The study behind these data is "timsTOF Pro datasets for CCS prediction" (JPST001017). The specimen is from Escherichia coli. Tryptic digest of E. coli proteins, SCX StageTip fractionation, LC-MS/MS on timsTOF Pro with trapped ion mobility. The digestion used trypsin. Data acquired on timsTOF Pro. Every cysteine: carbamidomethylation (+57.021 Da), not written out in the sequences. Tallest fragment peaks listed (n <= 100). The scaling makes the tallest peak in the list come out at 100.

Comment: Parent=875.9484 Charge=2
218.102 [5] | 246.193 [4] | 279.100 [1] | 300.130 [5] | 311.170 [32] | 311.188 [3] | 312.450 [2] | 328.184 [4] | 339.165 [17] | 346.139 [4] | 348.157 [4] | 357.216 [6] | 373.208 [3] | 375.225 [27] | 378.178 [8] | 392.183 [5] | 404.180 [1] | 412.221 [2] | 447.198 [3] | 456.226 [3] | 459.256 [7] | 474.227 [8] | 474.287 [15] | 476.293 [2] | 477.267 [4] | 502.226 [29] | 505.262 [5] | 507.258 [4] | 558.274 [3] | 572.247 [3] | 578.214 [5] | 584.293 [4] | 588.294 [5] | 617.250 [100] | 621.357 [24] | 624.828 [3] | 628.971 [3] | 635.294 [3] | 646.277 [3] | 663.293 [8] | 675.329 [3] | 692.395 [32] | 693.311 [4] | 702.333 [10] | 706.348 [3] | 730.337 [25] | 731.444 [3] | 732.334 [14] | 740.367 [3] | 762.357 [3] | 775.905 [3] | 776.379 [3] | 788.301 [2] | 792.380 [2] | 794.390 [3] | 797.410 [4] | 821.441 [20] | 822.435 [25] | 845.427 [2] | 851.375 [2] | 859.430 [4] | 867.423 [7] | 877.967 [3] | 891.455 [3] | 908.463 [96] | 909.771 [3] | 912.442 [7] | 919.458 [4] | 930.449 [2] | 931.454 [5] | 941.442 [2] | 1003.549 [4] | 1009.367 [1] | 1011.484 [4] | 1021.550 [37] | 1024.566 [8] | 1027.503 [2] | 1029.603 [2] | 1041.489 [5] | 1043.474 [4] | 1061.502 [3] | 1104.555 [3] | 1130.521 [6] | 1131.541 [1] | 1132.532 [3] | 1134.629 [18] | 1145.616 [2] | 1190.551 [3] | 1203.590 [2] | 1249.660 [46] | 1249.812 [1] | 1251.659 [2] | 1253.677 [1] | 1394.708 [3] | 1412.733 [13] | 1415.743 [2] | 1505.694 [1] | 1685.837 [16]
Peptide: (pyro)-QAGVYDLLSEAFVEVK (prob. 0.99)
Elemental formula: C81H123N17O26; Theoretical neutral mass: 1749.8825 Da; Share of listed intensity explained: 67%; Backbone bonds with an ion: 11 of 15; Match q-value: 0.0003; From protein: Putative acyl-CoA dehydrogenase AidB (aidB, P33224); Position in protein: 442-457; Organism: Escherichia coli
Explained peaks: a4 = 311.170, VEV internal = 328.184, b4 = 339.165, y3-H2O = 357.216, y3 = 375.225, y4 = 474.287, b5 = 502.226, YDLL internal = 505.262, b6 = 617.250, y5 = 621.357, y6 = 692.395, b7 = 730.337, y14-H2O^2+ = 775.905, y7 = 821.441, precursor-NH3^2+ = 867.423, y8-NH3 = 891.455, y8 = 908.463, b9-H2O = 912.442, b9 = 930.449, y9-H2O = 1003.549, y9 = 1021.550, b10-H2O = 1041.489, b11 = 1130.521, y10 = 1134.629, y11 = 1249.660, y12-H2O = 1394.708, y12 = 1412.733, b14 = 1505.694